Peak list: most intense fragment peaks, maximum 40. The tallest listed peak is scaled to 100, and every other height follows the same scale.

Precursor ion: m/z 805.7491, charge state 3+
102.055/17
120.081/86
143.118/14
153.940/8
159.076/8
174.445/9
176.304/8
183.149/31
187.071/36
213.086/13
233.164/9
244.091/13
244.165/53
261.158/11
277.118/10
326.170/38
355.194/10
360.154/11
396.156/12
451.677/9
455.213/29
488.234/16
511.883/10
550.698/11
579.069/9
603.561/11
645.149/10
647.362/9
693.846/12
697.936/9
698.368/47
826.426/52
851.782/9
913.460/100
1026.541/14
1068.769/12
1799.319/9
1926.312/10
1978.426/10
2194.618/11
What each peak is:
102.055,imm E
120.081,imm F
159.076,a2
187.071,b2
233.164,int LF-CO
244.091,b3
244.165,y2
261.158,int LF
277.118,int FE
326.170,int PID
355.194,y3-H2O
455.213,int PIDE
488.234,y4
698.368,y6
826.426,y8
913.460,b9
1026.541,b10
First choice: GEGLQSDIILFETVSGAPIDEPK (confidence 90%)
Modifications: none | Monoisotopic mass: 2414.2217 Da | Cleavages seen: 8 of 22 | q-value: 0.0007 | Protein's organism: Brugia malayi | Precursor neutral mass: 2414.225 Da

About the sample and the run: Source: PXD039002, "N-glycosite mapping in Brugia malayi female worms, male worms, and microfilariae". The biological source of the sample is Brugia malayi. The sample: material: whole worms; time: adult female; treatment: PNGase F deglycosylation in 18O water; extract: total tryptic peptides (no enrichment). Peptides were produced with trypsin as the protease. Run on Q Exactive, fragmented with HCD.